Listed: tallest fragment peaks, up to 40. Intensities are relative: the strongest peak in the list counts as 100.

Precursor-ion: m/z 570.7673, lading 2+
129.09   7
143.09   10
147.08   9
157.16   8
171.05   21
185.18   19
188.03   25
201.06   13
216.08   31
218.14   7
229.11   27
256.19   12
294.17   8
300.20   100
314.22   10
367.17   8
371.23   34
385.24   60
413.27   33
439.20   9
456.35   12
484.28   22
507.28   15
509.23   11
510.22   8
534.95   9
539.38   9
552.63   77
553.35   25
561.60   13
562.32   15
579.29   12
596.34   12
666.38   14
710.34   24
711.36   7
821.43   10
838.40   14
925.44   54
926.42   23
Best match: NTSQNSGSAFK
ID confidence: almost certain, 99%
Mods: none | Cleavages seen: 7 of 10 | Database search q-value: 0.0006 | From protein: ATP-dependent DNA helicase (Ccel_0373, B8I5U1) | Residues: 650-660 | Organism: Ruminiclostridium cellulolyticum | Precursor neutral mass: 1139.520 Da | Order taken from the database: N1-T2, G7-A9
Peak annotations:
129.09   7 y1-18
143.09   10 n/a
147.08   9 y1
157.16   8 n/a
171.05   21 n/a
185.18   19 n/a
188.03   25 a2
201.06   13 n/a
216.08   31 b2
218.14   7 n/a
229.11   27 n/a
256.19   12 n/a
294.17   8 y2
300.20   100 n/a
314.22   10 n/a
367.17   8 n/a
371.23   34 n/a
385.24   60 n/a
413.27   33 b4-18
439.20   9 n/a
456.35   12 n/a
484.28   22 n/a
507.28   15 n/a
509.23   11 y5
510.22   8 n/a
534.95   9 n/a
539.38   9 n/a
552.63   77 n/a
553.35   25 n/a
561.60   13 precursor-18(2+)
562.32   15 n/a
579.29   12 y6-17
596.34   12 y6
666.38   14 n/a
710.34   24 y7
711.36   7 y7 iso1
821.43   10 n/a
838.40   14 y8
925.44   54 y9
926.42   23 y9 iso1

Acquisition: Sample conditions: organism: Ruminiclostridium cellulolyticum + Desulfovibrio vulgaris + Methanospirillum hungatei + Methanosaeta concilii; strain: H10 + Hildenborough + JF-1 + GP6; material: cells (quad-culture cell pellet); medium: modified VM medium with 10 g/L cellulose. Peptides were produced with trypsin as the protease. Spectra were acquired by HCD fragmentation; the instrument was LTQ Orbitrap Elite. MS2 resolution: low (0.5 m/z tolerance).